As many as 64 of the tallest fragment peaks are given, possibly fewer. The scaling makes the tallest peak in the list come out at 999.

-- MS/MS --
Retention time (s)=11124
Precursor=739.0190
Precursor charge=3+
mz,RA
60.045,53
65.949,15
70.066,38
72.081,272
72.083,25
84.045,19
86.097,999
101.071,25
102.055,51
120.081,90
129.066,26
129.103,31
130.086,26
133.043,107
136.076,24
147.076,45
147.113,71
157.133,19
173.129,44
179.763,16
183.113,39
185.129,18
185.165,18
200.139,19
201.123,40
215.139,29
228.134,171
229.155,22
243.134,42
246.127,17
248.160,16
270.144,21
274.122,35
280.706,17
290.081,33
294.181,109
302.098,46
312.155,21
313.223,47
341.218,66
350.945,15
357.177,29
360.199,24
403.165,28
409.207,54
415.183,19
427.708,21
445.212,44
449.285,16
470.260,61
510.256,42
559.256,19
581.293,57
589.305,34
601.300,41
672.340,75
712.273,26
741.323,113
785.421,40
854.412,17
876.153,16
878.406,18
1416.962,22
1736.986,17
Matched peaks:
y1 +K 147.113
y2 +F 294.181
y3 +D 409.207
y4 +T 510.256
y5 +A 581.293
y6 +C[+57.0215] 741.323
y7 +I 854.412
y7++ 427.708
b2 +AG 129.066
b3 +V 228.134
b4 +I 341.218
b5 +E 470.260
b6 +M 601.300
b7 +A 672.340
b8 +I 785.421
y1-H2O 129.103
y1-NH3 130.086
a2 101.071
a3 200.139
a4 313.223
AI-CO internal 157.133
LS-CO internal 173.129
LS-H2O internal 183.113
AI internal 185.129
LS internal 201.123
IE-CO internal 215.139
IE internal 243.134
C[+57.0215]L-CO internal 246.127
C[+57.0215]L internal 274.122
EC[+57.0215] internal 290.081
IEC[+57.0215] internal 403.165
IEMA internal 445.212
immonium S 60.045
immonium V 72.081
immonium E-H2O 84.045
immonium L/I 86.097
immonium E 102.055
immonium F 120.081
immonium C(cam) 133.043
Proposed sequence: AGVIEMAIEC[+57.0215]LSSIC[+57.0215]ATDFK
Conf.: secure
Matched intensity: 84%; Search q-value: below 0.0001; Protein: Proteasome subunit alpha type (CNAG_04001, J9VJB8); Position in protein: 193-212; Species: Cryptococcus neoformans; Neutral mass: 2214.035 Da

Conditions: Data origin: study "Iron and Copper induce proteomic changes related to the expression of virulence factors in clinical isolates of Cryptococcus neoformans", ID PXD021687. The biological source of the sample is Cryptococcus neoformans VNI. Recorded for this sample: strain: clinical isolate 2807 (VNI); material: cytoplasmic protein extract of yeast cells; medium: minimal medium. Peptides were generated by digestion with trypsin. Instrument for these spectra: Q Exactive HF.